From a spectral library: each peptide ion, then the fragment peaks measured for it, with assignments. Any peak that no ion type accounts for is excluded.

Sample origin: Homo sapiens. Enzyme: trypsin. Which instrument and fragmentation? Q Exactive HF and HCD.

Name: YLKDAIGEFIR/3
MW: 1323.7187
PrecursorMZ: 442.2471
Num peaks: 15
102.055 104 E immonium
120.081 999 F immonium
136.075 348 Y immonium
175.118 238 y1
249.159 117 a2
288.202 82 y2
315.164 88 int. KDA
334.141 44 int. GEF
367.717 60 y6++
435.271 272 y3
546.301 40 y4-H2O
564.313 97 y4
591.315 160 b5
621.333 591 y5
920.479 55 y8
Assignment confidence: 99%